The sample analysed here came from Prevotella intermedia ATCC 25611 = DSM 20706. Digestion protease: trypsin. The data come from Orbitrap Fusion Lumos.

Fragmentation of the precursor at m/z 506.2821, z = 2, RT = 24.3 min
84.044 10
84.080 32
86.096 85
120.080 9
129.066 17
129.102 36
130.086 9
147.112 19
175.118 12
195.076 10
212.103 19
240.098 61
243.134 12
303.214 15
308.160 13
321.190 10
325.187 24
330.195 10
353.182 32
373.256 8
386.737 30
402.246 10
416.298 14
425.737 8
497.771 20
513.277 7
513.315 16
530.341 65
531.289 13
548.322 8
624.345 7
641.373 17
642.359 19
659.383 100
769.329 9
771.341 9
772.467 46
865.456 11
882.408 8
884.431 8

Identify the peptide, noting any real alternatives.
(-17.03)-QQIENLRK
Reliability: confident
Also possible: nothing close

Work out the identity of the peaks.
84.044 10 a1
84.080 32 K-NH3 immonium
86.096 85 L/I immonium
120.080 9 none
129.066 17 none
129.102 36 y1-H2O
130.086 9 y1-NH3
147.112 19 y1
175.118 12 none
195.076 10 none
212.103 19 a2
240.098 61 b2
243.134 12 int. IE
303.214 15 y2
308.160 13 none
321.190 10 y5-H2O^2
325.187 24 a3
330.195 10 y5^2
353.182 32 b3
373.256 8 none
386.737 30 y6^2
402.246 10 none
416.298 14 y3
425.737 8 none
497.771 20 prec-NH3^2
513.277 7 int. ENLR
513.315 16 y4-NH3
530.341 65 y4
531.289 13 none
548.322 8 none
624.345 7 none
641.373 17 y5-H2O
642.359 19 y5-NH3
659.383 100 y5
769.329 9 none
771.341 9 none
772.467 46 y6
865.456 11 b7
882.408 8 none
884.431 8 none

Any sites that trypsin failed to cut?
Cleavage was missed after R7, for a total of 1.

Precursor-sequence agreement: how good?
The calculated m/z equals 506.2827; accordingly, the error equals -1.2 ppm.